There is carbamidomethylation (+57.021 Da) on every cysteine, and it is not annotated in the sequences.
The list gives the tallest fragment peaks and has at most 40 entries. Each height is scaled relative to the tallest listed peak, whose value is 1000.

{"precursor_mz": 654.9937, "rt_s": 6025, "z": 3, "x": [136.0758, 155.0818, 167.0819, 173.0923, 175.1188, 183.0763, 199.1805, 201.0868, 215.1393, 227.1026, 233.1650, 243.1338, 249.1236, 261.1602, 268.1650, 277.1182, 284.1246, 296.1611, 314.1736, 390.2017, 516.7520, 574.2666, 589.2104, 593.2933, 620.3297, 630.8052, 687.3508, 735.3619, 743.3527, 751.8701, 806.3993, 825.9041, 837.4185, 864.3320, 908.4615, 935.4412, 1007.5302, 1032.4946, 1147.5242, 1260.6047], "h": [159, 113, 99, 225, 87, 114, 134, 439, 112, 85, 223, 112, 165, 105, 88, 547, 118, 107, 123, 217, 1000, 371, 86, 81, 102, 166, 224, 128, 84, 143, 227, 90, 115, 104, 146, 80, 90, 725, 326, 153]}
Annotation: 173.0923 -> a_2+; 175.1188 -> y_1+; 183.0763 -> b_2-H2O+; 201.0868 -> b_2+; 215.1393 -> EI-CO internal; 227.1026 -> PE internal; 233.1650 -> IF-CO internal; 243.1338 -> EI internal; 249.1236 -> FE-CO internal; 261.1602 -> IF internal; 277.1182 -> FE internal; 296.1611 -> b_3-H2O+; 314.1736 -> b_3+; 390.2017 -> IFE internal; 516.7520 -> y_9++; 574.2666 -> y_10++; 620.3297 -> y_5+; 630.8052 -> y_11++; 687.3508 -> y_12++; 735.3619 -> y_6+; 743.3527 -> y_13-NH3++; 751.8701 -> y_13++; 806.3993 -> y_7+; 908.4615 -> y_16-H2O++; 935.4412 -> y_8+; 1032.4946 -> y_9+; 1147.5242 -> y_10+; 1260.6047 -> y_11+
Sequence: EAIFEIIDPEADTSKER, 0.99
Modified residues: none | Elemental formula: C85H135N21O32 | Matched intensity: 84% | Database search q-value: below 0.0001 | From protein: Sulfide:quinone oxidoreductase, mitochondrial (NEMVEDRAFT_v1g157740, A7REX4) | Precursor neutral mass: 1961.959 Da

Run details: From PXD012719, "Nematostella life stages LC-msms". The sample is from Nematostella vectensis. The digest was prepared with trypsin. Instrument: Q Exactive (fragmentation by HCD).